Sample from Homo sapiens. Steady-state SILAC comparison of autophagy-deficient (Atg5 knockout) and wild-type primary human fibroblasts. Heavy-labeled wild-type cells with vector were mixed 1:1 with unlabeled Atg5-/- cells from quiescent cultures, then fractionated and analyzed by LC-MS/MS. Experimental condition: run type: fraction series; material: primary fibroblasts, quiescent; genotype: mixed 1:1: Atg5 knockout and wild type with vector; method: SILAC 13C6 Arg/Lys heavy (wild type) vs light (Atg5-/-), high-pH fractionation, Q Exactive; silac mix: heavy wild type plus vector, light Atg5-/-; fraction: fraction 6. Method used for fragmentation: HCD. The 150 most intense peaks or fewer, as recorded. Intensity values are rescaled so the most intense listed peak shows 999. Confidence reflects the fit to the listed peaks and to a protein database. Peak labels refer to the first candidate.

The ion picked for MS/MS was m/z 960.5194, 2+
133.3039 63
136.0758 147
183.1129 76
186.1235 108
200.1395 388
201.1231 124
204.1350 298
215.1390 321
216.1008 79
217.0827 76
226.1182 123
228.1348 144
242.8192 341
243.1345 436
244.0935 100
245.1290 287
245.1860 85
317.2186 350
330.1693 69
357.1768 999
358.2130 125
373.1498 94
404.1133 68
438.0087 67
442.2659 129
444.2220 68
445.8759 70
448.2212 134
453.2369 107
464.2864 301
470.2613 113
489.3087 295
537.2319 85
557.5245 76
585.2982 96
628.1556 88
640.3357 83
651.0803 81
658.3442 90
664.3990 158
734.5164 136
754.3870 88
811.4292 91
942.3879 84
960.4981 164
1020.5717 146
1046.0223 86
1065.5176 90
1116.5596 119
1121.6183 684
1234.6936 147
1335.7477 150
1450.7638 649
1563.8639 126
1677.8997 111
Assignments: int SL-H2O 183.1129, y2-H2O+ 186.1235, int NI-CO 200.1395, int SL 201.1231, y2+ 204.1350, a2+ 215.1390, int DT 217.0827, int NI 228.1348, b2+ 243.1345, int EN 244.0935, y3+ 317.2186, b3+ 357.1768, a4+ 442.2659, b4-NH3+ 453.2369, y4+ 464.2864, b4+ 470.2613, y6+ 664.3990, y9+ 1020.5717, y10+ 1121.6183, y11+ 1234.6936, y12+ 1335.7477, y13+ 1450.7638, y14+ 1563.8639, y15+ 1677.8997
Ranking:
* IENIDTLTNLESLFLGK: 99%
Modified residues: none; Intensity explained: 64%; Cleavages seen: 11 of 16; Source protein: Protein phosphatase 1 regulatory subunit 7 (PPP1R7, Q15435); Residues: 201-217